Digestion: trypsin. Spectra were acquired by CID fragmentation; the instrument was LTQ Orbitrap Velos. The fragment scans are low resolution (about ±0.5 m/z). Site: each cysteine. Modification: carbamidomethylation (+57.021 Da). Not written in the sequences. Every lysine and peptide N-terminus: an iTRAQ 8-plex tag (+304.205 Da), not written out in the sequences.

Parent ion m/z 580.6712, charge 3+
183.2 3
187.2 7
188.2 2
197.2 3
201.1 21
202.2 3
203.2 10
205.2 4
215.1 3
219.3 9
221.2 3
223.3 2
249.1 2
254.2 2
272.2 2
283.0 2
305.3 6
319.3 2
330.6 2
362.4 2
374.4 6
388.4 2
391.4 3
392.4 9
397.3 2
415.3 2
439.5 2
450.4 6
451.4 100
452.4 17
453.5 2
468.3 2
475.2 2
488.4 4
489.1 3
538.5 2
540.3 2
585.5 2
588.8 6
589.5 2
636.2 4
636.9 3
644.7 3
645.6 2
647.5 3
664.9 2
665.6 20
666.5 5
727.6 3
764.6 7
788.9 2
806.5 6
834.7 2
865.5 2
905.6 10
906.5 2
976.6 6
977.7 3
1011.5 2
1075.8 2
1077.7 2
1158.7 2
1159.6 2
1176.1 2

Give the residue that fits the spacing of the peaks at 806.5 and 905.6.
Gap of 99.1 observed, consistent with residue mass 99.1 for valine (V).

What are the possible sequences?
SPDSDVAVTLK (high, 99%)

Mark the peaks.
451.4 is y1 | 283.0 is y2++ | 665.6 is y3 | 764.6 is y4 | 392.4 is b1 | 806.5 is b5 | 905.6 is b6 | 976.6 is b7 | 1075.8 is b8 | 538.5 is b8++ | 588.8 is b9++ | 647.5 is y3-H2O | 452.4 is y1 iso1 | 666.5 is y3 iso1 | 906.5 is b6 iso1 | 977.7 is b7 iso1

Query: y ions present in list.
y1, y2, y3 and y4.